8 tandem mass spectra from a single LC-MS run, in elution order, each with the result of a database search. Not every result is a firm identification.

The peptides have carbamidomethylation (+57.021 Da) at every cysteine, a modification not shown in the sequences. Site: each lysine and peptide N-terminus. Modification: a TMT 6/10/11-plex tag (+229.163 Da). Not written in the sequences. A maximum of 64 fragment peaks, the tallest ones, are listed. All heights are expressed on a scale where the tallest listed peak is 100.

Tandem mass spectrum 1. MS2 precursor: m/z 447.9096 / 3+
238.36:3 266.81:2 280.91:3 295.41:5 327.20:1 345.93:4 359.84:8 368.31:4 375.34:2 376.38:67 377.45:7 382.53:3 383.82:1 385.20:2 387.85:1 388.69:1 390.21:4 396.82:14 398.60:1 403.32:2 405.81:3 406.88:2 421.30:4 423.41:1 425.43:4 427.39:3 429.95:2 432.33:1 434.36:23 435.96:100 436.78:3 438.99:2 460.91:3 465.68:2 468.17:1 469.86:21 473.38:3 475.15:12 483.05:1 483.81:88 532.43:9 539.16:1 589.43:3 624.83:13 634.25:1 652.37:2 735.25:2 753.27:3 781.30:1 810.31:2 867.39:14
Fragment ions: 376.38 is y1, 532.43 is y3, 589.43 is y4, 295.41 is y4 2+, 345.93 is y5 2+, 473.38 is y8 2+, 652.37 is b4, 753.27 is b5, 810.31 is b6, 405.81 is b6 2+, 867.39 is b7, 434.36 is b7 2+, 483.81 is b8 2+, 368.31 is b5-H2O 2+, 396.82 is b6-H2O 2+, 377.45 is y1 isotope
Best match: S[Phospho]APSTGGVK
ID confidence: good
Runners-up: SAPS[Phospho]TGGVK [speculative]
The site of the modification is ambiguous.
PTMs: phosphorylation on S1
Organism: Homo sapiens

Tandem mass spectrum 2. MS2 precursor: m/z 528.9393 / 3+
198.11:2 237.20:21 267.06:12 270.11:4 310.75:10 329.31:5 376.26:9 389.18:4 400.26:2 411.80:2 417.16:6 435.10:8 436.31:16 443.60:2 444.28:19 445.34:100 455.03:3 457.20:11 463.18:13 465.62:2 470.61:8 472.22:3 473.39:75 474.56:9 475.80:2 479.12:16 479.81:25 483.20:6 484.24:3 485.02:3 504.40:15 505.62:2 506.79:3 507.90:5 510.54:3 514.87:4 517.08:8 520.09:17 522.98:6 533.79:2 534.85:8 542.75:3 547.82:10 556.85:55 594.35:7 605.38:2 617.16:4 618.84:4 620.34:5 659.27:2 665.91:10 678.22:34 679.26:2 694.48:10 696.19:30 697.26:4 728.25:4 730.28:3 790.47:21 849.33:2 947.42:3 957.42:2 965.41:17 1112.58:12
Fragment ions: 376.26 is y1, 473.39 is y2, 237.20 is y2 2+, 620.34 is y3, 310.75 is y3 2+, 445.34 is y6 2+, 696.19 is b4, 965.41 is b7, 483.20 is b7 2+, 1112.58 is b8, 556.85 is b8 2+, 605.38 is b9 2+, 436.31 is y6-H2O 2+, 618.84 is y9-H2O 2+, 400.26 is b2-H3PO4, 678.22 is b4-H2O, 947.42 is b7-H2O, 507.90 is b8-H3PO4 2+, 547.82 is b8-H2O 2+, 474.56 is y2 isotope, 679.26 is b4-H2O isotope, 697.26 is b4 isotope
Best match: TS[Phospho]PTPGDFPK
ID confidence: good
Runners-up: T[Phospho]SPTPGDFPK [speculative]
The site of the modification is ambiguous.
PTMs: phosphorylation on S2
Organism: Homo sapiens

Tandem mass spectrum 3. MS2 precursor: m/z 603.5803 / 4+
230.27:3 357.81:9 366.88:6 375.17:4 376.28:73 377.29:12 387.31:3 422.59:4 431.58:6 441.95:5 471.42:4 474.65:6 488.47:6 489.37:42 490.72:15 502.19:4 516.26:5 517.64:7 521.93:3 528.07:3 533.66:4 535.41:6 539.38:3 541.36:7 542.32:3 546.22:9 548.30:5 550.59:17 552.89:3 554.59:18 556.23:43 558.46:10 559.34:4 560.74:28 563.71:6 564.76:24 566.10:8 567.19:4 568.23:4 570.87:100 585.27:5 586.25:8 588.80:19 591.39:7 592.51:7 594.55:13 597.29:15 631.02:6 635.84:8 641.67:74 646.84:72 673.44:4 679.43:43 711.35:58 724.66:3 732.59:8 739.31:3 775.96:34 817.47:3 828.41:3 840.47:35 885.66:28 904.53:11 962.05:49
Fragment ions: 376.28 is y1, 489.37 is y2, 732.59 is y4, 560.74 is y7 2+, 739.31 is b4, 597.29 is b6 2+, 646.84 is b7 2+, 711.35 is b8 2+, 775.96 is b9 2+, 840.47 is b10 2+, 904.53 is b11 2+, 962.05 is b12 2+, 541.36 is b3-NH3, 548.30 is b6-H3PO4 2+, 558.46 is b3 or y10 3+, 377.29 is y1 isotope
Best match: VQTT[Phospho]PKVEEEQDLK
ID confidence: good
Runners-up: VQT[Phospho]TPKVEEEQDLK [speculative]
The site of the modification is ambiguous.
PTMs: phosphorylation on T4
Organism: Homo sapiens

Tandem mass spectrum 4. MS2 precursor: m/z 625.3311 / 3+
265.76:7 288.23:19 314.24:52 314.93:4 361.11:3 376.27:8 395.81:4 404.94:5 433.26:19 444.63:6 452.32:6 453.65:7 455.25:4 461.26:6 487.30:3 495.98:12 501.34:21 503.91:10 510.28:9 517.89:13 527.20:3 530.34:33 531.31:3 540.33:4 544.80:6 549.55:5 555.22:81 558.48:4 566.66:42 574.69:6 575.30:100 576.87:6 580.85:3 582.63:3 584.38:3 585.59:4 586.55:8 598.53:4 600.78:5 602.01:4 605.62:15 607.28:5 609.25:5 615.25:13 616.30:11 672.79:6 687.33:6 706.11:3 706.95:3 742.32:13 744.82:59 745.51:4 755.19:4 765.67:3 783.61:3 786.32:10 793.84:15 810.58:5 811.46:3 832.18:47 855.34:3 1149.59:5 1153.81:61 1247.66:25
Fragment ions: 376.27 is y1, 433.26 is y2, 530.34 is y3, 265.76 is y3 2+, 314.24 is y4 2+, 742.32 is y5, 744.82 is y11 2+, 453.65 is b6 2+, 510.28 is b7 2+, 566.66 is b8 2+, 1247.66 is b9, 455.25 is b3-H3PO4, 584.38 is b4-H3PO4, 361.11 is b5-H3PO4 2+, 404.94 is b6-H3PO4 2+, 461.26 is b7-H3PO4 2+, 501.34 is b7-H2O 2+, 517.89 is b8-H3PO4 2+, 1149.59 is b9-H3PO4, 575.30 is b9-H3PO4 2+, 615.25 is b9-H2O 2+, 531.31 is y3 isotope
Best match: VGS[Phospho]EHSLLDPPGK
ID confidence: fair
Runners-up: VGSEHS[Phospho]LLDPPGK [speculative]
The site of the modification is ambiguous.
Organism: Homo sapiens

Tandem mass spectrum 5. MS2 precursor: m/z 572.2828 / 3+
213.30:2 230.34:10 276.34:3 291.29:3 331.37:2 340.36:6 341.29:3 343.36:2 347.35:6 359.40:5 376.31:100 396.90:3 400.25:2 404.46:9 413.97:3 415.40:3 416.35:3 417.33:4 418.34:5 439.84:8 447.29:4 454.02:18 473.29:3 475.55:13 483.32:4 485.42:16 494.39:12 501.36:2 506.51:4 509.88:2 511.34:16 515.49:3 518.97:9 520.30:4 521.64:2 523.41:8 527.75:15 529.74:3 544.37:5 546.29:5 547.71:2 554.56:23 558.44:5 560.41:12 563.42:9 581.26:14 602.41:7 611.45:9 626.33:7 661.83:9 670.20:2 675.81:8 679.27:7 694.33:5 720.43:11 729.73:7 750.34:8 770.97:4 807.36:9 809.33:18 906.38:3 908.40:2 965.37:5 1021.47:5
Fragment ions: 494.39 is y4, 581.26 is y5, 694.33 is y6, 809.33 is y7, 908.40 is y8, 483.32 is y9 2+, 679.27 is b4, 750.34 is b5, 807.36 is b6, 906.38 is b7, 1021.47 is b8, 511.34 is b8 2+, 611.45 is b10 2+, 720.43 is b12 2+, 770.97 is b13 2+, 675.81 is b11-H2O 2+, 454.02 is b7 2+ or b2, 518.97 is y10 2+ or b9-H3PO4 2+
Best match: GS[Phospho]PQAGVDLSFATR
ID confidence: firm
Runners-up: n/a
PTMs: phosphorylation on S2
Organism: Homo sapiens

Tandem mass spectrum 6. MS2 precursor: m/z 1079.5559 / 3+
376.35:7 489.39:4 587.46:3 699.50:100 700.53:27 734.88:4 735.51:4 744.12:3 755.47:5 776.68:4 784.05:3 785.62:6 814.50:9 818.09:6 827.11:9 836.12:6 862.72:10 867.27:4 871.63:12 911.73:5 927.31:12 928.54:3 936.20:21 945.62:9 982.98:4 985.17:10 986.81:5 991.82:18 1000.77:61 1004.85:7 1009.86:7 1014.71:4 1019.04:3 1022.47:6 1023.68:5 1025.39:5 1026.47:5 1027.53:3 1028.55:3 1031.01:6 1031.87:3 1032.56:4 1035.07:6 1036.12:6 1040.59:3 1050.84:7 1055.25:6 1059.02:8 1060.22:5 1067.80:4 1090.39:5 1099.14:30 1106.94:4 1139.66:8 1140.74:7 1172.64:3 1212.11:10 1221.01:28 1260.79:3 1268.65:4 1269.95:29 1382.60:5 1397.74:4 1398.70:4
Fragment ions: 376.35 is y1, 489.39 is y2, 699.50 is y4, 814.50 is y5, 1040.59 is y7, 1139.66 is y8, 1268.65 is y9, 1397.74 is y10, 734.88 is y11 2+, 587.46 is b1, 945.62 is b5, 1032.56 is b6, 985.17 is b14 2+, 1099.14 is b16 2+, 1212.11 is b18 2+, 1269.95 is b19 2+, 827.11 is y13-H3PO4 2+, 755.47 is b3-H2O, 836.12 is b12-H3PO4 2+, 871.63 is b13-H3PO4 2+, 936.20 is b14-H3PO4 2+, 1000.77 is b15-H3PO4 2+, 1221.01 is b19-H3PO4 2+, 700.53 is y4 isotope, 1140.74 is y8 isotope, 1398.70 is y10 isotope
Best match: KVSGDSSHTETT[Phospho]AEEVPEDPLLK
ID confidence: speculative
Runners-up: KVSGDSSHTET[Phospho]TAEEVPEDPLLK [speculative]; KVSGDSS[Phospho]HTETTAEEVPEDPLLK [speculative]; KVS[Phospho]GDSSHTETTAEEVPEDPLLK [speculative]
The site of the modification is ambiguous.
Organism: Homo sapiens

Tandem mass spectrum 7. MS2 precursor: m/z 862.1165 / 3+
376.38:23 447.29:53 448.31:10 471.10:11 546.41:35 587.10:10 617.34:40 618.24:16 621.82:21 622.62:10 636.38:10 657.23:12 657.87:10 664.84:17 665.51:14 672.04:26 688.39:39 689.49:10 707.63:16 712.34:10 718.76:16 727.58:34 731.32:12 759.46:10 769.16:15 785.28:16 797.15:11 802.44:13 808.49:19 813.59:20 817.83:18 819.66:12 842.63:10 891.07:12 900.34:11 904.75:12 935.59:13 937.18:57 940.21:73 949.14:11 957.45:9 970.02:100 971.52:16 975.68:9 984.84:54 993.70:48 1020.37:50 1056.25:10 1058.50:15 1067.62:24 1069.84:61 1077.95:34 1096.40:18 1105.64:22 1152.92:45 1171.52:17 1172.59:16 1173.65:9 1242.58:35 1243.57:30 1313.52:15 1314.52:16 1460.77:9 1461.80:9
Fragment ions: 376.38 is y1, 447.29 is y2, 546.41 is y3, 617.34 is y4, 688.39 is y5, 759.46 is y6, 636.38 is y10 2+, 672.04 is y11 2+, 707.63 is y12 2+, 471.10 is b3, 1058.50 is b8, 1171.52 is b9, 1242.58 is b10, 621.82 is b10 2+, 1313.52 is b11, 657.23 is b11 2+, 1460.77 is b12, 731.32 is b12 2+, 984.84 is b17 2+, 1069.84 is b19 2+, 940.21 is b16-H2O 2+, 935.59 is b17-H3PO4 2+, 975.68 is b17-H2O 2+, 1056.25 is b20-H3PO4 2+, 957.45 is y8 or y16 2+, 1020.37 is b18 2+ or b19-H3PO4 2+, 448.31 is y2 isotope, 618.24 is y4 isotope, 689.49 is y5 isotope, 1172.59 is b9 isotope, 1243.57 is b10 isotope, 1314.52 is b11 isotope, 1461.80 is b12 isotope
Best match: GAILSEEELAAM[Oxidation]S[Phospho]PTAAAVAK
ID confidence: good
Runners-up: n/a
PTMs: oxidation on M12 and phosphorylation on S13
Organism: Homo sapiens

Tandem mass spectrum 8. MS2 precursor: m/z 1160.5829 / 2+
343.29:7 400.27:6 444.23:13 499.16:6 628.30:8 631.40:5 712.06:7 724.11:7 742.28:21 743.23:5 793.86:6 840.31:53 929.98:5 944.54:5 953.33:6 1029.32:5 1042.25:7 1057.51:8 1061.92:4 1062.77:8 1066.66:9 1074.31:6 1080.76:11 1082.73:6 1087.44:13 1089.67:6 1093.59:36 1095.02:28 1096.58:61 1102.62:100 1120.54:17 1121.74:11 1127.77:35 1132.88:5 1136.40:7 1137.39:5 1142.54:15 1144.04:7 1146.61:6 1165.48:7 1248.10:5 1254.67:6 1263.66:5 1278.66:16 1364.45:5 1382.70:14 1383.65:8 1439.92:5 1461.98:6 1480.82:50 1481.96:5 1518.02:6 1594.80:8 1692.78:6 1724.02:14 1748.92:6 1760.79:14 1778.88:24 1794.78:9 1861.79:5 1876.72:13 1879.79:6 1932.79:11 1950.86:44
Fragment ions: 1042.25 is y9, 1254.67 is y11, 1692.78 is y15, 1876.72 is y17, 343.29 is b1, 444.23 is b2, 953.33 is b7, 1066.66 is b8, 1165.48 is b9, 1278.66 is b10, 1724.02 is b14, 1794.78 is b15, 499.16 is y5-H3PO4, 742.28 is y7-H3PO4, 944.54 is y9-H3PO4, 1057.51 is y10-H3PO4, 1382.70 is y13-H3PO4, 1778.88 is y17-H3PO4, 929.98 is y17-H2O 2+, 1879.79 is y18-H3PO4, 1950.86 is b17-H3PO4, 628.30 is b4 or y6-H3PO4, 840.31 is y7 or b6, 1480.82 is b12 or y13, 1594.80 is b13 or y15-H3PO4, 743.23 is y7-H3PO4 isotope, 1383.65 is y13-H3PO4 isotope
Best match: LTPSPDIIVLSDNEASS[Phospho]PR
ID confidence: good
Runners-up: LTPSPDIIVLSDNEAS[Phospho]SPR [speculative]
The site of the modification is ambiguous.
PTMs: phosphorylation on S17
Organism: Homo sapiens

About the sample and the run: The biological source of the sample is Homo sapiens. The digest was prepared with trypsin. The measurements used Orbitrap Fusion Lumos as the mass spectrometer and CID for fragmentation. The fragment scans are low resolution (about ±0.5 m/z).